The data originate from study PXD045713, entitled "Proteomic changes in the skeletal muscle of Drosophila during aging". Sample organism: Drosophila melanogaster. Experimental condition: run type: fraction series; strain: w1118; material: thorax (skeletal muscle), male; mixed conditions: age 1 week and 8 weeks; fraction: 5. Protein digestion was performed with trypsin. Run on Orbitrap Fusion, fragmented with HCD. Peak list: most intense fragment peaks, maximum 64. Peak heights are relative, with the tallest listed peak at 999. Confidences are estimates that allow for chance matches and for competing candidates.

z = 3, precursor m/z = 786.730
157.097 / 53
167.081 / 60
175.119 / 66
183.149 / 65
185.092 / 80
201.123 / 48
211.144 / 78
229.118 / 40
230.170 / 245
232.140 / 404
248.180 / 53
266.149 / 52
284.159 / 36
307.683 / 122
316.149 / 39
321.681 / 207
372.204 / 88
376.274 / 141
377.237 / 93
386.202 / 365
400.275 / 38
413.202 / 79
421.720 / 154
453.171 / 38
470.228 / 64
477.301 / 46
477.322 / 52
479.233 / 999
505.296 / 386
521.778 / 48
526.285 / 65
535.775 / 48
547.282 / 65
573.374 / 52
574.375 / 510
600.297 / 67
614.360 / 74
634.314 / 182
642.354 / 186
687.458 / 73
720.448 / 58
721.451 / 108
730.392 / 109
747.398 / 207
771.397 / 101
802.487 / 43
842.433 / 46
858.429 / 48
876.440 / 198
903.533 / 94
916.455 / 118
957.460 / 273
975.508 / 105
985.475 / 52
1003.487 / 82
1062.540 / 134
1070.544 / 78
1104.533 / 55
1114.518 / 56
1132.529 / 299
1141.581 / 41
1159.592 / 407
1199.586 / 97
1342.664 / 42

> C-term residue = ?
It is arginine (R).

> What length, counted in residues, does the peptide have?
19 residues.

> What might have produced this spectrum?
(tmt)-FQHEADLEPSVELSSLDGR (prob. 99%)

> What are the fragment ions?
175.119 y1; 232.140 y2; 547.282 y5; 634.314 y6; 747.398 y7; 876.440 y8; 975.508 y9; 1062.540 y10; 1159.592 y11; 377.237 b1; 505.296 b2; 642.354 b3; 321.681 b3(2+); 771.397 b4; 386.202 b4(2+); 842.433 b5; 421.720 b5(2+); 957.460 b6; 479.233 b6(2+); 1070.544 b7; 535.775 b7(2+); 1199.586 b8; 600.297 b8(2+); 858.429 y8-H2O; 1141.581 y11-H2O; 470.228 b6-H2O(2+); 477.301 a2; 614.360 a3; 157.097 internal-PS-CO; 167.081 internal-PS-H2O; 185.092 internal-PS; 201.123 internal-LS; 229.118 internal-DL; 266.149 internal-PSV-H2O; 284.159 internal-PSV; 316.149 internal-SVE; 413.202 internal-EPSV; 453.171 internal-HEAD; 526.285 internal-PSVEL; 230.170 whole tag

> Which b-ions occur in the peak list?
b1, b2, b3, b4, b5, b6, b7 and b8.